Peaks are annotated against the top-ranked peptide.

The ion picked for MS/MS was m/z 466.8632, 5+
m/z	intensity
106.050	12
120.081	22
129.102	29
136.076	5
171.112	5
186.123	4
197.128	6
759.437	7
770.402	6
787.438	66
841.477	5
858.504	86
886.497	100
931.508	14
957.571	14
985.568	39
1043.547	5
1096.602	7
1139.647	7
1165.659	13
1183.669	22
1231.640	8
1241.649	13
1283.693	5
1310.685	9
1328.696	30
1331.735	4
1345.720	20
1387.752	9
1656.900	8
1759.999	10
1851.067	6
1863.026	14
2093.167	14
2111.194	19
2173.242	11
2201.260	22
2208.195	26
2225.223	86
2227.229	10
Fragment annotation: b7 (886.497) | a7 (858.504) | b20 (2225.223) | b6 (787.438) | b8 (985.568) | y13-NH3 (1328.696) | b20-NH3 (2208.195) | imm(F) (120.081) | b10 (1183.669) | y13 (1345.720) | b19 (2111.194) | a8 (957.571) | b19-H2O (2093.167) | b10-H2O (1165.659) | y1 (106.050) | b12 (1387.752) | y12-NH3 (1231.640) | a6 (759.437) | b6-NH3 (770.402) | int VP (197.128) | int GK (186.123)
Shortlist:
1. NRRFVNVVPTFGKKKGPNANS (90%)
Precursor error: +1.2 ppm; Cleavages seen: 7 of 20; Source protein: Ubiquitin-like FUBI-ribosomal protein eS30 fusion protein (Fau, P62862); Residues: 113-133; Measured neutral mass: 2329.280 Da; Order taken from the database: N1-N6, P9-T10, F11-G12, K13-A19

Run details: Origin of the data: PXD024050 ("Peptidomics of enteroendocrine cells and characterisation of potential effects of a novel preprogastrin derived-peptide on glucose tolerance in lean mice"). The analysed material came from Mus musculus. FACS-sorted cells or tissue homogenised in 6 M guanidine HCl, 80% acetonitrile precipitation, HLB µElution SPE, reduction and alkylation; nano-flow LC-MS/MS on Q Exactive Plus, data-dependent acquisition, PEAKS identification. No protease step here; the peptides were measured undigested.